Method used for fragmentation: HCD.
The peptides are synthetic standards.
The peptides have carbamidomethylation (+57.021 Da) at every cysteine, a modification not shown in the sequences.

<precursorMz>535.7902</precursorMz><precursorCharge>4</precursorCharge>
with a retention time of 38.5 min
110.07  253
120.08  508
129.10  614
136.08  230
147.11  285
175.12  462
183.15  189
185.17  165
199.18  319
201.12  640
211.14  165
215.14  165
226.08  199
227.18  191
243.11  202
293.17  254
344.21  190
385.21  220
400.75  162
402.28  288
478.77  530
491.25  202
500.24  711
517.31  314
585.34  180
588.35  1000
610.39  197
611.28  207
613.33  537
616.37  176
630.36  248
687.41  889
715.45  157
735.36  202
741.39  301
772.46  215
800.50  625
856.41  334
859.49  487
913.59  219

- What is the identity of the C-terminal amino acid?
  The residue is arginine (R).

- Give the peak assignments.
  175.12 is y1 +R | 402.28 is y3 +VK | 517.31 is y4 +D | 588.35 is y5 +A | 687.41 is y6 +V | 344.21 is y6 2+ | 800.50 is y7 +L | 400.75 is y7 2+ | 913.59 is y8 +L | 385.21 is b3 +DIR | 500.24 is b4 +D | 613.33 is b5 +I | 741.39 is b6 +Q | 856.41 is b7 +D | 201.12 is a2 | 585.34 is a5 | 199.18 is internal LL-CO | 227.18 is internal LL | 243.11 is internal NQ

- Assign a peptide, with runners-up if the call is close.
  #1 DIRDIQDENQLLVADVKR, confident, 99%

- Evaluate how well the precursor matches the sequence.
  Theory gives m/z 535.7894; the error is then +1.5 ppm.

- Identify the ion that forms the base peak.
  The ion at m/z 588.35 is y5, corresponding to the last 5 residues (ADVKR), charge 1+.

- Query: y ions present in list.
  y1, y3, y4, y5, y6, y7 and y8.